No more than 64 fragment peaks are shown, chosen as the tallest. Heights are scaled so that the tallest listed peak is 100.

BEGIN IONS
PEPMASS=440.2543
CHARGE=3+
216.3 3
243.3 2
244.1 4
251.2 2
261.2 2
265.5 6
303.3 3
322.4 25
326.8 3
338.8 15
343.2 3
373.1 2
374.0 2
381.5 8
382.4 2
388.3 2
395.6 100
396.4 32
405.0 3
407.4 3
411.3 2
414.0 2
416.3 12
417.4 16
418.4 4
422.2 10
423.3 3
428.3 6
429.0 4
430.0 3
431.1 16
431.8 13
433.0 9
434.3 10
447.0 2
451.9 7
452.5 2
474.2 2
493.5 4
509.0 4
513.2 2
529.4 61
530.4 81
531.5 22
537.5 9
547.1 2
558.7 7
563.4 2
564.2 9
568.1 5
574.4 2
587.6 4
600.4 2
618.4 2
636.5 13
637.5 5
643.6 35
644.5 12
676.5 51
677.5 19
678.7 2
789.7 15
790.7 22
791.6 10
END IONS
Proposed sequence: RSDGIFIINVGK
Estimated probability: 99%
Other possibilities: none
Modified residues: none
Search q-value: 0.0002
Taxon: Selaginella moellendorffii
Precursor neutral mass: 1317.741 Da
Residues whose order the peaks leave open: R1-G4, V10-K12
Explained peaks: 303.3 -> y(3) | 417.4 -> y(4) | 530.4 -> y(5) | 643.6 -> y(6) | 322.4 -> y(6)(2+) | 790.7 -> y(7) | 416.3 -> b(4) | 529.4 -> b(5) | 676.5 -> b(6) | 338.8 -> b(6)(2+) | 789.7 -> b(7) | 395.6 -> b(7)(2+) | 451.9 -> b(8)(2+) | 509.0 -> b(9)(2+) | 216.3 -> a(2) | 418.4 -> y(4) 13C | 531.5 -> y(5) 13C | 644.5 -> y(6) 13C | 677.5 -> b(6) 13C | 791.6 -> y(7) 13C

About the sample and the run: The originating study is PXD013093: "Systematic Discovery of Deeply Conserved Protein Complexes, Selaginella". This sample is of Selaginella moellendorffii origin. Conditions of this sample: run type: fraction series; material: green tissue; extract: native protein extract, size exclusion chromatography; fraction: SEC fraction 06. Peptides were produced with trypsin as the protease. Instrument: Orbitrap Fusion Lumos. Low-resolution MS/MS; allow 0.5 m/z on fragment masses.